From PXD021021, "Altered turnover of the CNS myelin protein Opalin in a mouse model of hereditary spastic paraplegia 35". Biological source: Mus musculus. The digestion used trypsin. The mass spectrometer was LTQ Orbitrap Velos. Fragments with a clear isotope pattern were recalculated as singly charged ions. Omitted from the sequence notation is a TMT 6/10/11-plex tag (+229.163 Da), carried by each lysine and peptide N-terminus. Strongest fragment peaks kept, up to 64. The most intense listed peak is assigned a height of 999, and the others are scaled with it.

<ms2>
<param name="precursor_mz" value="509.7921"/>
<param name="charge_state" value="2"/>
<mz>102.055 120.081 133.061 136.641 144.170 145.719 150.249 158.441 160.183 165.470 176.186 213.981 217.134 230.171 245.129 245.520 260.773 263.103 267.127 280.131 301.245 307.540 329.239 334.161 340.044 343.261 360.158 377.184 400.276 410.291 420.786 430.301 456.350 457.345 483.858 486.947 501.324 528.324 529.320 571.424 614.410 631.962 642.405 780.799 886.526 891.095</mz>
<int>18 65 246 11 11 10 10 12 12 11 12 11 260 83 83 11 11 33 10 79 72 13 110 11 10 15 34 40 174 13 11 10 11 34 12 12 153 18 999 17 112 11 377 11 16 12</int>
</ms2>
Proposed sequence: VAEIPFN, confident
Modified residues: only the fixed ones
Chemical formula: C45[13C]4H76N9[15N]O13
Calculated mass: 1017.5698 Da
Explained intensity: 89%
Termini: one end was not made by the enzyme
Stretches of unproven order: none
Identified fragments: immonium E (102.055), immonium F (120.081), y1 (133.061), internal-PF-28 (217.134), whole tag (230.171), internal-PF (245.129), y2-17 (263.103), y2 (280.131), a1 (301.245), b1 (329.239), y3-17 (360.158), y3 (377.184), b2 (400.276), a3 (501.324), b3 (529.320), a4 (614.410), b4 (642.405), b6 (886.526)